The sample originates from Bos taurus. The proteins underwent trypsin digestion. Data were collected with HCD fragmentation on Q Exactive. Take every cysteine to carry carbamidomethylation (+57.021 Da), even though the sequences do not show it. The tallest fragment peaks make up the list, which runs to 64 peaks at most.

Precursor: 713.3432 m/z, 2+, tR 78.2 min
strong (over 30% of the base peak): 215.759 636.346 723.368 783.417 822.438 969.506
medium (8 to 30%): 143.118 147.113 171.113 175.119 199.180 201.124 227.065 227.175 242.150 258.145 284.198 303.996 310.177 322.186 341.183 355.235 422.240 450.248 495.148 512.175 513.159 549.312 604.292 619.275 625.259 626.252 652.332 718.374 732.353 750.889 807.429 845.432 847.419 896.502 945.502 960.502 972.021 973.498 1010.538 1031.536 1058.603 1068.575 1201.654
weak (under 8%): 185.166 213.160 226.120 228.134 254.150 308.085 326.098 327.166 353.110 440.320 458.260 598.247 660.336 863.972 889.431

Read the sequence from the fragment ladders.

In neutral form, the 2+ precursor at m/z 713.3432 has a mass of 1424.672 Da.

y ladder as read from the C-terminus, with water plus a proton (19.018) as the base:
y1 175.119: +156.101 = R
y2 322.186: +147.067 = F
y3 450.248: +128.062 = Q
y4 549.312: +99.064 = V
y5 636.346: +87.034 = S
y6 783.417: +147.071 = F
y7 896.502: +113.085 = L/I
y8 1010.538: +114.036 = N
Final y -> MH+: 415.14 = a gap of unknown composition

Putting the steps together: (415.14 Da)NLFSVQFR. This is not a full sequence. L stands for leucine or isoleucine, which have the same mass.

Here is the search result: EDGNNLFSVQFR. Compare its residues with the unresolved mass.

415.14 = EDGN (calculated 415.134)
Peptide mass: 1424.668 Da (calculated).

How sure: 99%
Peak identities: 175.119 -> y1 | 322.186 -> y2 | 450.248 -> y3 | 549.312 -> y4 | 636.346 -> y5 | 783.417 -> y6 | 896.502 -> y7 | 1010.538 -> y8 | 227.065 -> b2-H2O | 512.175 -> b5-H2O | 513.159 -> b5-NH3 | 625.259 -> b6-H2O | 626.252 -> b6-NH3
Another precursor seems to contribute: LGSTVFVANLDYK, charge 2, m/z 713.88; its peaks: 147.113 -> y1 | 171.113 -> b2 | 258.145 -> b3 | 310.177 -> y2 | 458.260 -> b5 | 652.332 -> y5 | 723.368 -> y6 | 822.438 -> y7 | 969.506 -> y8 | 1068.575 -> y9